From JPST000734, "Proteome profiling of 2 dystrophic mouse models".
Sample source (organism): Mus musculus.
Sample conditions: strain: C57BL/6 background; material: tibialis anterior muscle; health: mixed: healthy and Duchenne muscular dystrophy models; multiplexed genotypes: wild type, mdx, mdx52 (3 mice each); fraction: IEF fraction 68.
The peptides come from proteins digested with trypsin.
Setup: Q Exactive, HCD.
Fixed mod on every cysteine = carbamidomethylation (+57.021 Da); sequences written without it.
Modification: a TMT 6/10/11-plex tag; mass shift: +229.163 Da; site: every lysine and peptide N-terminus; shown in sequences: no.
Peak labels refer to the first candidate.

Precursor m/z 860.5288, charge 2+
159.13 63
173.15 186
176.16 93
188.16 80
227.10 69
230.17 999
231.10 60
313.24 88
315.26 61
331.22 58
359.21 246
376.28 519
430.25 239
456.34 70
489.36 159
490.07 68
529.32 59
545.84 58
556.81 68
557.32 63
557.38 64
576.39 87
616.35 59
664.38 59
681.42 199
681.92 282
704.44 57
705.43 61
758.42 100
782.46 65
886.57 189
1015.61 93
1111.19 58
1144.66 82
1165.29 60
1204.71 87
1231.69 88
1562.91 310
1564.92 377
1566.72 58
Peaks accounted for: 376.28 -> y_1, 489.36 -> y_2, 576.39 -> y_3, 705.43 -> y_4, 681.42 -> y_8++, 359.21 -> b_1, 430.25 -> b_2, 529.32 -> b_3, 886.57 -> b_4, 1015.61 -> b_5, 1144.66 -> b_6, 1231.69 -> b_7, 616.35 -> b_7++, 664.38 -> b_8-NH3++, 331.22 -> a_1, 230.17 -> cleaved tag, 681.92 -> y_8++ isotope
Ranking: {"EAVKEESIK": "99%"}
Mods: only the fixed ones
Chemical formula: C68[13C]12H137N14[15N]3O23
Calculated monoisotopic mass: 1719.0387 Da
Precursor error: +2.5 ppm
Intensity explained: 61%
Bonds covered: 8 of 8
Order not fixed by the main ion series: none